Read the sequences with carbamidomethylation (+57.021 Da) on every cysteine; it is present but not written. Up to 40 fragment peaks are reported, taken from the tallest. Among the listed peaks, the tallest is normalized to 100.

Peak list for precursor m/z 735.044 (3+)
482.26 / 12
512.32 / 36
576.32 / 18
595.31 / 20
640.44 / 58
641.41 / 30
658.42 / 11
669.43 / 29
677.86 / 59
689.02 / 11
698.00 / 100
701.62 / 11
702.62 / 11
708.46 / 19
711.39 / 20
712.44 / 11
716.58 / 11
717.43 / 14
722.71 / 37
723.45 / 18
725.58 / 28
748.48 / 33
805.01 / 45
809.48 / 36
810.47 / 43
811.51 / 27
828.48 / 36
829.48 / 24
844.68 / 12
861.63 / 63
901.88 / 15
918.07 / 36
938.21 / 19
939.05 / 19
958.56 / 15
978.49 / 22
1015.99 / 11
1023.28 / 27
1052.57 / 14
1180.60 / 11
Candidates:
* GDPVIIITGWKPGSGSTNTM(ox)R	99%
Cleavages seen: 10 of 20
Measured neutral mass: 2202.110 Da
Stretches of unproven order: G1-D2, P3-V4, P12-S14, G15-R21
Peaks accounted for: 482.26: b5+; 512.32: y10++; 576.32: y11++; 595.31: b6+; 669.43: y12++; 677.86: y19+++; 689.02: y13-H2O++; 698.00: y13++; 702.62: b14-H2O++; 708.46: b7+; 711.39: b14++; 748.48: y14++; 805.01: y15++; 809.48: b8+; 861.63: y16++; 918.07: y17++; 958.56: y18-H2O++; 1015.99: y19++; 1052.57: b10+; 1180.60: b11+

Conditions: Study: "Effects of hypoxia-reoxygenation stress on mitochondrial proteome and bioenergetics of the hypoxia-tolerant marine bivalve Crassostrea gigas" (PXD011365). Derived from Magallana gigas. Sample details: material: gill mitochondria; extract: phosphoprotein-enriched mitochondrial proteins. Proteins were subjected to digestion with trypsin. Fragment masses are of low resolution, good to about 0.5 m/z.